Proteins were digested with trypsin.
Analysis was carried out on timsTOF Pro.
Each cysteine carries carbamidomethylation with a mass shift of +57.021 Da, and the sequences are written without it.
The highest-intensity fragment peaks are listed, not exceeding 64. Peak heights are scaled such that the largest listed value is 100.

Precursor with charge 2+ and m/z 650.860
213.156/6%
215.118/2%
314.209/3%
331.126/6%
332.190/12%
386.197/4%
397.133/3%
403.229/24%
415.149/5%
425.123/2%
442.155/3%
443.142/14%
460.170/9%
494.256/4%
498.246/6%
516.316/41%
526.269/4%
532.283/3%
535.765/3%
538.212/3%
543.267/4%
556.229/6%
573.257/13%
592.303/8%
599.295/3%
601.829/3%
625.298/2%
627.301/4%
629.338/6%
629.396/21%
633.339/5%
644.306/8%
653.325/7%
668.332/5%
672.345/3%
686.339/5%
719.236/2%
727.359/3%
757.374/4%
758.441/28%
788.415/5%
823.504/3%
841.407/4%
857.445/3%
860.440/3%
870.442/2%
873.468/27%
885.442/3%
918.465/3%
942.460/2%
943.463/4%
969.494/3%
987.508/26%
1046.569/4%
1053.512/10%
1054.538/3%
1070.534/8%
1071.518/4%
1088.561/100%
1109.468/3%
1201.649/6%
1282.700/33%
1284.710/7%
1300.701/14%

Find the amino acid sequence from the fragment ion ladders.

Precursor neutral mass is 1299.705 Da (m/z 650.860, charge state 2+).

From the C-terminus, the y series, with water plus one proton (19.018) as its origin:
y ion 332.190: +313.172 = a gap of unknown composition
y ion 403.229: +71.039 = A
y ion 516.316: +113.087 = L/I
y ion 629.396: +113.080 = L/I
y ion 758.441: +129.045 = E
y ion 873.468: +115.027 = D
y ion 987.508: +114.040 = N
y ion 1088.561: +101.053 = T
y ion 1201.649: +113.088 = L/I
From the final y ion to the full peptide (MH+): 99.06 = V

The b-ion series, read from the N-terminus, with a start of 1.007 (one proton):
b2 213.156: +212.149 = a mass that would fit L/I + V
b3 314.209: +101.053 = T
b5 543.267: +229.058 = a mass that would fit D + N

These singly charged ions give only part of the sequence: VLTNDELLA[313.172 Da]. Leu and Ile weigh the same, so both are written L.

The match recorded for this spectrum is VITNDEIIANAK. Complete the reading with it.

313.172 = NAK (calculated 313.175)
Whole peptide: calculated 1299.703 Da, measured 1299.705.

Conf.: almost certain
Interpreted peaks:
y10 1088.56
y5 516.32
y7 758.44
y8 873.47
y9 987.51
y4 403.23
y6 629.40
precursor 1300.70
y3 332.19
int TNDE 460.17
y10-H2O 1070.53
b2 213.16
int TND 331.13
y11 1201.65
y10-NH3 1071.52
y9 2+ 494.26
b5 543.27
y4-NH3 386.20
b3 314.21
y9-H2O 969.49